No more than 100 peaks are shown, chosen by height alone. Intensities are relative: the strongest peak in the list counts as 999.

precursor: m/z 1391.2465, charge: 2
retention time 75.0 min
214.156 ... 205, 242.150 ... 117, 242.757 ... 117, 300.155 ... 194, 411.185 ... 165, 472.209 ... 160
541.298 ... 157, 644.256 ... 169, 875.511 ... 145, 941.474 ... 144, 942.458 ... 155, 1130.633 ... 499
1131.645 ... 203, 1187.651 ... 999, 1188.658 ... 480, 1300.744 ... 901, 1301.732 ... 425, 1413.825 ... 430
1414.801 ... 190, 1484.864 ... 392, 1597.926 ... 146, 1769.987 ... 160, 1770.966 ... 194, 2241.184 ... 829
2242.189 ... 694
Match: QIGELPTSGEGDLAILGPGTGFGVAGLVR (probable, 90%)
PTMs: none
Formula: C123H201N33O40
Monoisotopic mass: 2780.4709 Da
Error: +2.7 ppm
Protein match: Glucokinase (glk, B8GXA8)
Organism: Caulobacter vibrioides
Precursor neutral mass: 2780.478 Da
Stretches of unproven order: Q1-I2, G3-L5, P6-E10, G11-D12, P18-T20, G21-R29
Fragment annotation:
y13: 1187.651
y14: 1300.744
y24: 2241.184
y24 iso1: 2242.189
y12: 1130.633
y13 iso1: 1188.658
y15: 1413.825
y16: 1484.864
a2: 214.156
y12 iso1: 1131.645
internal-IGE: 300.155
b4-NH3: 411.185
y19: 1769.987
b5: 541.298
y17: 1597.926
y9: 875.511
b2: 242.150

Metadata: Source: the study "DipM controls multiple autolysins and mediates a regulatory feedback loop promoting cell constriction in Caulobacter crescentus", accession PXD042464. Source organism: Caulobacter vibrioides. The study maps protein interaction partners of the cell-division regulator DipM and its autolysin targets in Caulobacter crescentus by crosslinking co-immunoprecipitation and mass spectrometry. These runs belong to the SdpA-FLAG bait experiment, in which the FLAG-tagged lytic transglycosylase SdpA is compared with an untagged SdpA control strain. Experimental condition: strain: NA1000 derivative; material: cells; extract: anti-FLAG co-immunoprecipitation after formaldehyde crosslinking. Protease used: trypsin. Spectra were acquired by HCD fragmentation; the instrument was Q Exactive Plus.